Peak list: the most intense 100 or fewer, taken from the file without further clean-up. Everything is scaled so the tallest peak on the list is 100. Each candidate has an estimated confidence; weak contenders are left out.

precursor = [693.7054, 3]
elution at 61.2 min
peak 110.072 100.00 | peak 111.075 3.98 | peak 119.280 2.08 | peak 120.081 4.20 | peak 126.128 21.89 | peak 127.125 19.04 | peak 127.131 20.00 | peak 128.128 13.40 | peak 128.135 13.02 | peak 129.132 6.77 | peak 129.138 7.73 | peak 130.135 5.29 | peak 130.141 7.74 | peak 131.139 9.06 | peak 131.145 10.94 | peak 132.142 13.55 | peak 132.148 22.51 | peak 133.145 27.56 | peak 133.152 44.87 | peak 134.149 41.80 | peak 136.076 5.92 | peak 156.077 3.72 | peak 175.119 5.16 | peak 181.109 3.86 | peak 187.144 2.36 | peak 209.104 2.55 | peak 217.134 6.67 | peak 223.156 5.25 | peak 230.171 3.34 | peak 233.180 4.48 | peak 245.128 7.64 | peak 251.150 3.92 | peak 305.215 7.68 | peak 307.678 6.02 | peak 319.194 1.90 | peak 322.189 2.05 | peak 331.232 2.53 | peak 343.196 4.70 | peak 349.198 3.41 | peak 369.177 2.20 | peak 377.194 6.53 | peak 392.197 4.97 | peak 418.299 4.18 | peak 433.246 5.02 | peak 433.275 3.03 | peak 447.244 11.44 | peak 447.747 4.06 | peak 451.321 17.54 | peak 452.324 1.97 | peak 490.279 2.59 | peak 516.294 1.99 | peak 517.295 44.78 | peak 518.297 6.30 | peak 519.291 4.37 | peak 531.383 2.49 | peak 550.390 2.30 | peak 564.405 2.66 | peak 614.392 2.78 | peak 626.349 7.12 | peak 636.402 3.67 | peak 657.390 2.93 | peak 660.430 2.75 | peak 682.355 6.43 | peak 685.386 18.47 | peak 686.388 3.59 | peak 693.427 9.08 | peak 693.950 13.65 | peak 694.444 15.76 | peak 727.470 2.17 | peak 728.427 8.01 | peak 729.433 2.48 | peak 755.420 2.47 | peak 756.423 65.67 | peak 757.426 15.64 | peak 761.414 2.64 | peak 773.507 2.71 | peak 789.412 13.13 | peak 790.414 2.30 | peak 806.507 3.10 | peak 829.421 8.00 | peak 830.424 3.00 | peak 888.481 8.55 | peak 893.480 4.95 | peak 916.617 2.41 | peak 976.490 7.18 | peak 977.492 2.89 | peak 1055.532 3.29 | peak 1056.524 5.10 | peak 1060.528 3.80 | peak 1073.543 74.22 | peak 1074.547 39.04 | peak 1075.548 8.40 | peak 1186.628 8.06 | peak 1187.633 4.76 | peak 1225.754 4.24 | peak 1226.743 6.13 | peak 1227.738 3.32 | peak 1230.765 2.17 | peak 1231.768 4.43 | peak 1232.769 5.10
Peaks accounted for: 110.072: H immonium, 1073.543: y9, 756.423: b5, 133.152: reporter ion, 517.295: b2, 134.149: reporter ion, 1074.547: y9 M+1, 133.145: reporter ion, 132.148: reporter ion, 126.128: reporter ion, 127.131: reporter ion, 127.125: reporter ion, 685.386: b4, 757.426: b5 M+1, 132.142: reporter ion, 128.128: reporter ion, 128.135: reporter ion, 447.244: b6^2, 131.145: reporter ion, 131.139: reporter ion, 1075.548: y9 M+2, 1186.628: y10, 728.427: a5, 829.421: y7, 130.141: reporter ion, 129.138: reporter ion, 305.215: cleaved tag, 245.128: y2-NH3, 976.490: y8, 129.132: reporter ion, 377.194: internal-PAAH, 682.355: y6, 518.297: b2 M+1, 136.076: Y immonium, 130.135: reporter ion, 223.156: internal-HL-CO, 175.119: y1, 1056.524: y9-NH3, 392.197: internal-PFF, 893.480: b6, 1187.633: y10 M+1, 519.291: y5, 120.081: F immonium, 447.747: b6^2 M+1, 111.075: H immonium M+1, 251.150: internal-HL, 181.109: internal-AH-CO, 686.388: b4 M+1, 1055.532: y9-H2O, 830.424: y7 M+1, 657.390: a4, 977.492: y8 M+1, 490.279: internal-PAAHL, 209.104: internal-AH, 729.433: a5 M+1, 322.189: internal-AHL
First choice: (+304.21)-PDPAAHLPFFYGSISR
Match probability: 99%
Formula: C92[13C]7H144N22[15N]2O25; Precursor mass error: +1.6 ppm; Bond coverage: 10 of 15; From protein: Tyrosine-protein kinase ZAP-70 (ZAP70, P43403); Taxon: Homo sapiens; Neutral mass: 2078.094 Da; Residues whose order the peaks leave open: P1-D2, P3-A4, G12-S15

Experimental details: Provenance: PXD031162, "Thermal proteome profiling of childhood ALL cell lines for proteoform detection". Organism of origin: Homo sapiens. Cells heated 3 min at 8 temperatures (41–63 °C), freeze-thaw lysis, soluble fraction digested with Lys-C/trypsin, TMTpro 16-plex labeled (two cell lines per set), HiRIEF fractionation (pI 3-10), nanoLC C18 on Q Exactive HF, DDA top5 HCD. Sample details: material: cells; health: childhood B cell precursor acute lymphoblastic leukemia; extract: soluble protein after heat treatment; fraction: 55. Digestion enzyme: trypsin. Precursors were fragmented using HCD; instrument: Q Exactive HF.